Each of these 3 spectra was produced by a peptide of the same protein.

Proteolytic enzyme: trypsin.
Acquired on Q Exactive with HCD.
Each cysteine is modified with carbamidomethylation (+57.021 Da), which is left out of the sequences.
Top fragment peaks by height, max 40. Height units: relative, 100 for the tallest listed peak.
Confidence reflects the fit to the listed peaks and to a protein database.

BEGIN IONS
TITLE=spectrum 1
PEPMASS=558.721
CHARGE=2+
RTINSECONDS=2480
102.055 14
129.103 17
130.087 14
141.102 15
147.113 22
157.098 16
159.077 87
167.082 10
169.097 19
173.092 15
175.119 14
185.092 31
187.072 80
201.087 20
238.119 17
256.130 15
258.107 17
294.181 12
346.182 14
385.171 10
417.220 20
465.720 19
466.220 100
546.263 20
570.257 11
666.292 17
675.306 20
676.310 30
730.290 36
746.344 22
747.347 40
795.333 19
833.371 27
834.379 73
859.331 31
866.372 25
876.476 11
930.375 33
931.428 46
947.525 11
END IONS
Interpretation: DAAECM(ox)EFK
Match probability: 99%
Alternatives: none close
Ion assignments:
a_2	159.077
b_2	187.072
y_5	730.290
y_7	930.375
y_6	859.331
y_7-64	866.372
y_1	147.113
y_6-64	795.333
y_1-18	129.103
y_5-64	666.292
b_3	258.107
imm E	102.055
y_1-17	130.087
y_2	294.181
y_4	570.257

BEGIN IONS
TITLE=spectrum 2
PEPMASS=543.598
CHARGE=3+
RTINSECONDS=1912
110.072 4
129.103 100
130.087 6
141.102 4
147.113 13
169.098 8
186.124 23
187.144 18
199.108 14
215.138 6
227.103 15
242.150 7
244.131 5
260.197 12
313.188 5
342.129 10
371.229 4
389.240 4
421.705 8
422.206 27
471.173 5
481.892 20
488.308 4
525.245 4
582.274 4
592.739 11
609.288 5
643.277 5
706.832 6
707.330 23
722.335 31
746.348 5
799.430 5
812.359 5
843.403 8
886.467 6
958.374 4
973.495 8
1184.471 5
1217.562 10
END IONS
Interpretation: GKPEDESSSSHVEIK
Match probability: 99%
Alternatives: none close
Ion assignments:
y_1-18	129.103
y_13^2	722.335
b_2	186.124
y_13^3	481.892
y_1	147.113
y_2	260.197
internal PED	342.129
y_11	1217.562
y_9	973.495
b_2-17	169.098
y_1-17	130.087
y_8	886.467
y_5^2	313.188
y_7	799.430
internal PEDE	471.173
y_11^2	609.288
y_4	488.308
imm H	110.072
y_3	389.240
y_3-18	371.229

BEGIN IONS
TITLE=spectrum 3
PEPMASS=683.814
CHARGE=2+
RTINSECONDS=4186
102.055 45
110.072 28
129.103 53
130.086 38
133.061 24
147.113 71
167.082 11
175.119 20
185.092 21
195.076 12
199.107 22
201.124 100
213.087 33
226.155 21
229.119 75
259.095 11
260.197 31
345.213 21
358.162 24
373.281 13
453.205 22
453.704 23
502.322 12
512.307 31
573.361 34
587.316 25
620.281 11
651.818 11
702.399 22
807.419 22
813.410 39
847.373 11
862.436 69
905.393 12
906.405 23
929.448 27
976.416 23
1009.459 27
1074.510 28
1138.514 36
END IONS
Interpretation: VEEM(ox)CEAEIIK
Match probability: 99%
Alternatives: none close
Ion assignments:
a_2	201.124
b_2	229.119
y_1	147.113
y_7	862.436
y_1-18	129.103
imm E	102.055
y_1-17	130.086
y_9	1138.514
y_5	573.361
y_2	260.197
y_9-64	1074.510
y_8	1009.459
b_3	358.162
y_6	702.399
y_3	373.281
y_4	502.322
internal EE	259.095
prec-64^2	651.818

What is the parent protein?
Family with sequence similarity 129 member A (FAM129A, A0A8V0YCB0, Gallus gallus).

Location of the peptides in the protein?
VEEMCEAEIIK (921-931), DAAECMEFK (959-967), GKPEDESSSSHVEIK (1122-1136).

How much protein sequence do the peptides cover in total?
35 of 1160 residues; coverage 3%.